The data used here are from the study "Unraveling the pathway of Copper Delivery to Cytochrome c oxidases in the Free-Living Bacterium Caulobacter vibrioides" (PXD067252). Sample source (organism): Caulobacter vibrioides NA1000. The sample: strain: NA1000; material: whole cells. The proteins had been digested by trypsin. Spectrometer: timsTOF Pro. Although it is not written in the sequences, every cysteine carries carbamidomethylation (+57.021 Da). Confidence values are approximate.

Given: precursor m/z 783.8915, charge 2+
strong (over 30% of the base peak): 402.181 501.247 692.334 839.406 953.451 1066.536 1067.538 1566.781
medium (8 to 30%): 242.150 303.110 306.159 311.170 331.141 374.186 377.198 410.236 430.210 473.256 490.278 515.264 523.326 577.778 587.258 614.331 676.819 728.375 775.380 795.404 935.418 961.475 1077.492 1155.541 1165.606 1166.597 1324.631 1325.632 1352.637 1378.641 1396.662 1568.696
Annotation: y2 = 306.159 | y3 = 377.198 | y4 = 490.278 | y6 = 692.334 | y7 = 839.406 | y8 = 953.451 | y9 = 1066.536 | y10 = 1165.606 | y11 = 1325.632 | y12 = 1396.662 | b3 = 242.150 | b4 = 402.181 | b5 = 501.247 | b6 = 614.331 | b7 = 728.375 | b10 = 1077.492 | y4-NH3 = 473.256 | y12-H2O = 1378.641 | a4 = 374.186 | precursor-NH3^2 = 775.380 | precursor = 1566.781 | AAC internal = 303.110 | ACV internal = 331.141 | y9 13C = 1067.538
Best match: VAACVLNFSDLAMR, probability 99%
PTMs: only the fixed ones
Elemental formula: C67H111N19O20S2
Monoisotopic mass: 1565.7694 Da
Precursor mass error: -0.6 ppm
Share of listed intensity explained: 75%
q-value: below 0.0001
Species: Caulobacter vibrioides
Precursor neutral mass: 1565.768 Da
Residues whose order the peaks leave open: V1-A2, S9-D10, M13-R14